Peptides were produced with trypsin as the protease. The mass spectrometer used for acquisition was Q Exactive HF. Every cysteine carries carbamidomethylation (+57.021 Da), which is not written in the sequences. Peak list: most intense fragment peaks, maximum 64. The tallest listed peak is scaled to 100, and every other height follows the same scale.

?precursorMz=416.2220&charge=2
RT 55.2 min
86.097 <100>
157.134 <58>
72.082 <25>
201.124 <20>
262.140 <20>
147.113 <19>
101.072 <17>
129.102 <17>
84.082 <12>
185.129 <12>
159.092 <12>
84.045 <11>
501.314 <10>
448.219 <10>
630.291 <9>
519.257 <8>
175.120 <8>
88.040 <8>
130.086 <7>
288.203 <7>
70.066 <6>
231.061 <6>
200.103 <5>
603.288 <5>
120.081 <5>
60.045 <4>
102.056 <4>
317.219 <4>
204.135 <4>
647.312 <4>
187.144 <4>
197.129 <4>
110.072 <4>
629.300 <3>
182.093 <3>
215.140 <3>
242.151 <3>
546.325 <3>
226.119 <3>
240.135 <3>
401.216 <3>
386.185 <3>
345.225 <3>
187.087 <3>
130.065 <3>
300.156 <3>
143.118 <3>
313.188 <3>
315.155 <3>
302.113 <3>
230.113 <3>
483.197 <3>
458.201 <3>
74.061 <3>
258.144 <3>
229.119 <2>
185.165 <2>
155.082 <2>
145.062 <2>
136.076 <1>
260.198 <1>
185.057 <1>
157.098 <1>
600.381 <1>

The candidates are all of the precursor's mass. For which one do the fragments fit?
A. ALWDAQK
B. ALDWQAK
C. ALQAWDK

Choose C, ALQAWDK. The b and y ion matches total 3 for A, 4 for B and 7 for C.

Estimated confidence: firm, 99%
Peak assignments: Q-NH3 immonium at 84.045, K-NH3 immonium at 84.082, L/I immonium at 86.097, D immonium at 88.040, Q immonium at 101.072, y1-H2O at 129.102, y1-NH3 at 130.086, y1 at 147.113, a2 at 157.134, W immonium at 159.092, b2 at 185.129, internal QA at 200.103, internal LQ at 242.151, y2 at 262.140, internal WD at 302.113, b3 at 313.188, y5-H2O++ at 315.155, internal QAW at 386.185, y3 at 448.219, y4 at 519.257, y5-H2O at 629.300, y5-NH3 at 630.291, y5 at 647.312